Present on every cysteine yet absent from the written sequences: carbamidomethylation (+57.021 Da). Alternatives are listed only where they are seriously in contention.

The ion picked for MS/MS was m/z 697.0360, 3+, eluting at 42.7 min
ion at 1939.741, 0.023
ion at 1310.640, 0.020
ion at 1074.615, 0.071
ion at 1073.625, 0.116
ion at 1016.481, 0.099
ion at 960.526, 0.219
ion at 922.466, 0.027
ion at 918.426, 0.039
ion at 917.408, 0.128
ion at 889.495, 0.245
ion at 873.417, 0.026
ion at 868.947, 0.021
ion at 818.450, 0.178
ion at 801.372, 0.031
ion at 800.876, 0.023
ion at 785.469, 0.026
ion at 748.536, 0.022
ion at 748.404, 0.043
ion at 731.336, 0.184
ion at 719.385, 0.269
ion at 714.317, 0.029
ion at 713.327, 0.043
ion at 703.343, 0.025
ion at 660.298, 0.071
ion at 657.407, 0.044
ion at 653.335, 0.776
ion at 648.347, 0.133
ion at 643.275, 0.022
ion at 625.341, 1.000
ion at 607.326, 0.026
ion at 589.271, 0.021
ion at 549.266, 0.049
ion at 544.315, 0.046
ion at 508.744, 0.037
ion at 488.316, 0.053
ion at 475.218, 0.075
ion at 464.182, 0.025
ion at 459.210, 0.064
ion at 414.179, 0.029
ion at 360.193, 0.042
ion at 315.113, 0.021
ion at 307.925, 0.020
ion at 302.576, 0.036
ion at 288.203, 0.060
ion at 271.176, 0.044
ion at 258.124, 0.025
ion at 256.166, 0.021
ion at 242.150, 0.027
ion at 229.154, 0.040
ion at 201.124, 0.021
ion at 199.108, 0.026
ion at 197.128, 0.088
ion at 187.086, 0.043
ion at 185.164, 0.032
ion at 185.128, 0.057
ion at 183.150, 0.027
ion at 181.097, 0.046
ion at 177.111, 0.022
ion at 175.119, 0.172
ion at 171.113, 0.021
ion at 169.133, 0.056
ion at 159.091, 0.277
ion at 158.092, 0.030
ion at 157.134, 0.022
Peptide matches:
* PVYDGQAWVLAAVACTVLR [firm]
PTMs: only the fixed ones | Formula: C95H149N25O26S | Mass error: +1.7 ppm | Share of listed intensity explained: 50% | Bonds covered: 15 of 18 | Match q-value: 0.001 | Order taken from the database: P1-V2, G5-Q6, T16-V17
Matched peaks: 157.134 [internal LA-CO], 158.092 [y1-NH3], 159.091 [immonium W], 169.133 [a2], 171.113 [internal AV], 175.119 [y1], 185.128 [internal LA], 197.128 [b2], 201.124 [internal TV], 242.150 [internal AAV], 256.166 [internal LAA], 258.124 [internal AW], 271.176 [y2-NH3], 288.203 [y2], 360.193 [b3], 475.218 [b4], 488.316 [y4], 643.275 [b6-NH3], 648.347 [y5], 660.298 [b6], 703.343 [a7], 713.327 [b7-H2O], 714.317 [b7-NH3], 719.385 [y6], 731.336 [b7], 818.450 [y7], 889.495 [y8], 917.408 [b8], 960.526 [y9], 1016.481 [b9], 1073.625 [y10]

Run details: The protease here was trypsin. The instrument was Q Exactive HF, and the fragmentation method was HCD.